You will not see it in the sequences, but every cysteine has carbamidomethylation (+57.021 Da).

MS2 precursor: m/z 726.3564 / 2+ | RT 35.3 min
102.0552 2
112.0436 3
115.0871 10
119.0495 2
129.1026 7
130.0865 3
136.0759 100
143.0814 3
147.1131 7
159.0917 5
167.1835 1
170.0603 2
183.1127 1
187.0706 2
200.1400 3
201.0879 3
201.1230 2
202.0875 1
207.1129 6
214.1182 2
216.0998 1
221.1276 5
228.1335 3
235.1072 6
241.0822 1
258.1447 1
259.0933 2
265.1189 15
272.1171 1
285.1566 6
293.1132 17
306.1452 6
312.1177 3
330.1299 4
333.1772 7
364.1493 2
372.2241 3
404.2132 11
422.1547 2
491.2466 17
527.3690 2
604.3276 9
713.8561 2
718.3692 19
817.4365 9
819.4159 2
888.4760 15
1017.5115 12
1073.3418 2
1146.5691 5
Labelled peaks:
- y1 +K, 147.1131
- y3 +GE, 333.1772
- y4 +A, 404.2132
- y5 +S, 491.2466
- y6 +I, 604.3276
- y7 +N, 718.3692
- y8 +V, 817.4365
- y9 +A, 888.4760
- y10 +E, 1017.5115
- y11 +E, 1146.5691
- b2 +AA, 143.0814
- b3 +Y, 306.1452
- y1-H2O, 129.1026
- y1-NH3, 130.0865
- y2-H2O, 258.1447
- a2, 115.0871
- int(IS-H2O), 183.1127
- int(GE), 187.0706
- int(NI-CO), 200.1400
- int(EA), 201.0879
- int(IS), 201.1230
- int(AY-CO), 207.1129
- int(VN), 214.1182
- int(SAG), 216.0998
- int(NI), 228.1335
- int(AY), 235.1072
- int(EE-H2O), 241.0822
- int(EE), 259.0933
- int(YE-CO), 265.1189
- int(AVN), 285.1566
- int(YE), 293.1132
- int(EEA-H2O), 312.1177
- int(EEA), 330.1299
- int(AYE), 364.1493
- int(YEE), 422.1547
- imm(E), 102.0552
- imm(Y), 136.0759
Proposed peptide: AAYEEAVNISAGEK
Chance of being right: 99%
Close rivals: none in contention
Modified residues: none | Calculated monoisotopic mass: 1450.6940 Da | Bonds covered: 11 of 13 | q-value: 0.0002 | Observed mass: 1450.698 Da

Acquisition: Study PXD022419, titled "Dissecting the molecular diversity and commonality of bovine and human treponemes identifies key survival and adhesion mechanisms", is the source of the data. Comparative genomics of bovine digital dermatitis treponemes, human treponemes and a bovine gastrointestinal treponeme, supported by shotgun proteomics of the sequenced strains grown in routine culture. Proteomes were used to confirm expression of genes unique to bovine strains, such as the phosphate utilisation cluster and the mannuronic acid sugar pathway. Recorded for this sample: organism: Treponema pedis; material: cell pellet. Digestion protease: trypsin. For these measurements the instrument was Q Exactive.